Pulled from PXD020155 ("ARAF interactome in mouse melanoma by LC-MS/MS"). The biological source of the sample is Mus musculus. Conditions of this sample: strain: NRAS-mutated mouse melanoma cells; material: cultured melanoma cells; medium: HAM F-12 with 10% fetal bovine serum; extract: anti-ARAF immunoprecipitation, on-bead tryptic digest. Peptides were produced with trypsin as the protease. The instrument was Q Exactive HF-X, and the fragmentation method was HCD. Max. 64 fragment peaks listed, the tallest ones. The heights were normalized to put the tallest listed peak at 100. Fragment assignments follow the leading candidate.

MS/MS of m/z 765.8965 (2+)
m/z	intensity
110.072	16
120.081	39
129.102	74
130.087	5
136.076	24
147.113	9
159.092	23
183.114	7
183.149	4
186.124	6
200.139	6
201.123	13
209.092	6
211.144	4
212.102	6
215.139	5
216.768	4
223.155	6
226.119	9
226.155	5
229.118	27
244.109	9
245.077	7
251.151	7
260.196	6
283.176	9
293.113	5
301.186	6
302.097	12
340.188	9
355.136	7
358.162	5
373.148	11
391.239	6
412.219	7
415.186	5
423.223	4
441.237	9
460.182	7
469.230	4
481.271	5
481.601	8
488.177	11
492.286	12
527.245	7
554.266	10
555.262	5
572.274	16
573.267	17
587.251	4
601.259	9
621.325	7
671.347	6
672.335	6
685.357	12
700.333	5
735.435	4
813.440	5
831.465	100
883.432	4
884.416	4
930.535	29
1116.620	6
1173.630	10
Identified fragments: y1 at 147.113; y2 at 260.196; y3 at 391.239; y4 at 492.286; y5 at 621.325; y7 at 831.465; y8 at 930.535; y9 at 1116.620; y10 at 1173.630; b2 at 229.118; b3 at 358.162; b4 at 415.186; b5 at 601.259; b6 at 700.333; y1-H2O at 129.102; y1-NH3 at 130.087; y7-H2O at 813.440; a2 at 201.123; a5 at 573.267; a6 at 672.335; internal DEG at 302.097; internal PLE at 340.188; internal EGW at 373.148; internal PLET at 441.237; internal DEGW at 488.177; internal PLETM at 572.274; internal PLETMI at 685.357; imm. W at 159.092
Candidates:
#1 LDEGWVPLETMIK (0.99)
PTMs: none
Calculated mass: 1529.7800 Da
Mass error: -1.0 ppm
Share of listed intensity explained: 62%
Cleavages seen: 10 of 12
From protein: Lupus La protein homolog (Ssb, P32067)
Location: 42-54
Species: Mus musculus
Order not fixed by the main ion series: L1-D2, P7-L8